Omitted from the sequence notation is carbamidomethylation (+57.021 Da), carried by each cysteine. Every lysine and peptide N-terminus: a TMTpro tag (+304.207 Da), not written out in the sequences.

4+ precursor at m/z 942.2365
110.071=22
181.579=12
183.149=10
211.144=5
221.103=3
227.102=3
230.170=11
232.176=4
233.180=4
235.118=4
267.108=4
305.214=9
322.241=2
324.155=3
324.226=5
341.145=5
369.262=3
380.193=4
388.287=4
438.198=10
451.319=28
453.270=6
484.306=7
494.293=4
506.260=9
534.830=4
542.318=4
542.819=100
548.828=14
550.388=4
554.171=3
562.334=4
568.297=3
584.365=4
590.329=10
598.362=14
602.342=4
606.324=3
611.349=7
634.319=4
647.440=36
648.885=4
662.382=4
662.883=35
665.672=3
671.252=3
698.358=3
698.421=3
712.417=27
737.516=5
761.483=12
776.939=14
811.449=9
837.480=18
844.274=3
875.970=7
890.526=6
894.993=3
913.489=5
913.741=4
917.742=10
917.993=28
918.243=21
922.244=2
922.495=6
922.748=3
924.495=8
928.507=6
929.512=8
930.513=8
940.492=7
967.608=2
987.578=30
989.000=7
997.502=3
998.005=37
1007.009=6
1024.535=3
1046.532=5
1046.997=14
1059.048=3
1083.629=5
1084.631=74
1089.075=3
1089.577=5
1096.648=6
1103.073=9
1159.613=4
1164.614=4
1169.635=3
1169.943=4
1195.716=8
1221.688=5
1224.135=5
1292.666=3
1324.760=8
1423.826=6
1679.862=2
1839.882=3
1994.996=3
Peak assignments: 451.32 is y1, 550.39 is y2, 647.44 is y3, 324.23 is y3(2+), 761.48 is y4, 890.53 is y5, 987.58 is y6, 494.29 is y6(2+), 1084.63 is y7, 542.82 is y7(2+), 1221.69 is y8, 611.35 is y8(2+), 837.48 is y12(2+), 894.99 is y13(2+), 737.52 is b1, 369.26 is b1(2+), 967.61 is b3, 484.31 is b3(2+), 1096.65 is b4, 548.83 is b4(2+), 1195.72 is b5, 598.36 is b5(2+), 1324.76 is b6, 662.88 is b6(2+), 1423.83 is b7, 712.42 is b7(2+), 776.94 is b8(2+), 1047.00 is b12(2+), 602.34 is y8-H2O(2+), 811.45 is b9-H3PO4(2+), 875.97 is b10-H3PO4(2+), 940.49 is b11-H3PO4(2+), 1995.00 is b12-H3PO4, 998.01 is b12-H3PO4(2+), 1046.53 is b13-H3PO4(2+), 1103.07 is b14-H3PO4(2+), 1159.61 is b15-H3PO4(2+), 1224.14 is b16-H3PO4(2+), 1292.67 is b17-H3PO4(2+), 917.74 is precursor-H3PO4(4+), 183.15 is internal-PI-CO, 211.14 is internal-PI, 227.10 is internal-PE, 235.12 is internal-HP, 267.11 is internal-EH, 324.16 is internal-PPE, 341.15 is internal-PEN, 380.19 is internal-LEH, 438.20 is internal-PPEN, 453.27 is internal-PILE, 590.33 is internal-PILEH, 634.32 is internal-PPENPV, 110.07 is imm(H), 305.21 is whole tag, 917.99 is precursor-H3PO4(4+) iso1, 918.24 is precursor-H3PO4(4+) iso2
Likeliest peptide: KTEEVEVES(ph)EEDPILEHPPENPVK - secure
Modified residues: phosphorylation on S9
Molecular formula: C144[13C]21H265N32[15N]6O58P
Monoisotopic mass: 3764.9219 Da
Matched intensity: 79%
Bonds covered: 17 of 23
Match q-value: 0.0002
Source protein: Protein IMPACT (Impact, O55091)
Residues the ladder does not order: T2-E3, S9-E11, P13-E16

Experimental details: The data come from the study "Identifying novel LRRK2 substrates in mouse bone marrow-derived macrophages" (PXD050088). Derived from Mus musculus. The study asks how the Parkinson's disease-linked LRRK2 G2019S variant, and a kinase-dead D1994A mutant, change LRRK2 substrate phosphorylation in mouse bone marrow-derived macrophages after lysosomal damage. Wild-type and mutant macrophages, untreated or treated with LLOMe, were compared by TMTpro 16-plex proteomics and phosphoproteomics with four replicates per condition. Recorded for this sample: material: bone marrow-derived macrophages. Enzymatic digestion was performed using trypsin. Instrument = Orbitrap Eclipse; fragmentation = HCD.